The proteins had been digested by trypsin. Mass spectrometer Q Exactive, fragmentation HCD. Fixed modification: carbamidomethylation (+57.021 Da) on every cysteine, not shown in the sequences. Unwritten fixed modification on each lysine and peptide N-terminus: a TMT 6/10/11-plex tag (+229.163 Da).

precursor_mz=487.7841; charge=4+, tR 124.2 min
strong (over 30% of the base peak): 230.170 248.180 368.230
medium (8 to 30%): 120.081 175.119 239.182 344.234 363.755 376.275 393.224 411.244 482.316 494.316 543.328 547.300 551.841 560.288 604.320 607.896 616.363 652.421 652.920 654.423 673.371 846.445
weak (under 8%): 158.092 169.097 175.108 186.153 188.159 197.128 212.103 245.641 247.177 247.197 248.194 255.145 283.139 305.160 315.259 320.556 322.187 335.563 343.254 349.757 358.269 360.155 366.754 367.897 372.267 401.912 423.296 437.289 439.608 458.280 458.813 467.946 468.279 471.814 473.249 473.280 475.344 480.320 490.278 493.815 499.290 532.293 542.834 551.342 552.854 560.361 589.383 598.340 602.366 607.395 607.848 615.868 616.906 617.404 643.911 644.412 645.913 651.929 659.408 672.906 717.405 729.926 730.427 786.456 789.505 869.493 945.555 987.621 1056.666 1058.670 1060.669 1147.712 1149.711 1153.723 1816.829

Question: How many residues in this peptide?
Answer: Residue count: 13.

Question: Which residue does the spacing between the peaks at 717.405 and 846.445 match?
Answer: Delta = 129.040; match: glutamate (E) (residue mass 129.043).

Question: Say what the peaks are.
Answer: b5(3+) 368.230; tag ion 230.170; y6 604.320; b5(2+) 551.841; b6(3+) 411.244; b2-17(2+) 363.755; y1 175.119; b5-17(2+) 543.328; y3 393.224; immonium F 120.081; b6(2+) 616.363; y5 547.300; y8 846.445; y4 490.278; y4(2+) 245.641; y2 322.187; b9(2+) 729.926; b9(2+) 13C 730.427; b6-17(2+) 607.848; y2-17 305.160; b8(3+) 13C 468.279; y7 717.405; y1-17 158.092; b8(3+) 467.946; int. GGP 212.103; y4-17 473.249; b2(2+) 372.267; b7(2+) 672.906; int. PFD 360.155; int. GGPA 283.139; b5-18(2+) 542.834

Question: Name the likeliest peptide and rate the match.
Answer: RKPFDEIGGPAFR
ID confidence: 99%

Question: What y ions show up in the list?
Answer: y1, y2, y3, y4, y5, y6, y7 and y8.

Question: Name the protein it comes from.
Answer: Mitogen-activated protein kinase kinase kinase 7 (MAP3K7, O43318), residues 226 to 238.